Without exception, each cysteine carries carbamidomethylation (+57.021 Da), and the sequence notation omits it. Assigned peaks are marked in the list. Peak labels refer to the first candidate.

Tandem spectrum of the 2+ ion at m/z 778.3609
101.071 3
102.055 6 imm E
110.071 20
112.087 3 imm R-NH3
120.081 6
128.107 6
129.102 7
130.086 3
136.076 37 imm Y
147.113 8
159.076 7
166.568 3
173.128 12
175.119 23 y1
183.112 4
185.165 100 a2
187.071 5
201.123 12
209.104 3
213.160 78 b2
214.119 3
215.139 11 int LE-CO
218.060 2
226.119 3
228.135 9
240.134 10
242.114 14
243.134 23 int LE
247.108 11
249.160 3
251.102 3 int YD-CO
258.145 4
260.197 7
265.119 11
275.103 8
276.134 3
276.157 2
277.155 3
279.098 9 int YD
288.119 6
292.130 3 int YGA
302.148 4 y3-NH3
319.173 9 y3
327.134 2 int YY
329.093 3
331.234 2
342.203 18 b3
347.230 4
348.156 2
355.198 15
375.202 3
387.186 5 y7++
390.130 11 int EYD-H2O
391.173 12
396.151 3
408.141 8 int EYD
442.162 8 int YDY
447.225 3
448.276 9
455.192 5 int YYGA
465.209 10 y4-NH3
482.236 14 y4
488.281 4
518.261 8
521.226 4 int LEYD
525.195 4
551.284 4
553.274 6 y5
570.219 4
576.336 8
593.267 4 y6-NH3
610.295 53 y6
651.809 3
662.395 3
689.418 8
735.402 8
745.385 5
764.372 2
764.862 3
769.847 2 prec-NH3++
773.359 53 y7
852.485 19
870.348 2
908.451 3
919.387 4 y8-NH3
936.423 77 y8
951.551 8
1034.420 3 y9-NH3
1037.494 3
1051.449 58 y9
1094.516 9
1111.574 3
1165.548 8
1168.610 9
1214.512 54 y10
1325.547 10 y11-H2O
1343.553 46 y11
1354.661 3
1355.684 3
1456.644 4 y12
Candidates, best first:
- VLEYDYYGAYGSR, probability 99%
Modifications: none; Theoretical neutral mass: 1554.6991 Da; Precursor mass error: +5.3 ppm; Explained intensity: 66%; Bonds covered: 11 of 12; Protein: Sarcosine dehydrogenase, mitochondrial (SARDH, Q9UL12); Position in protein: 519-531; Neutral mass: 1554.707 Da; Residues whose order the peaks leave open: G11-S12

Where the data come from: Derived from Homo sapiens. Which fragmentation method? HCD.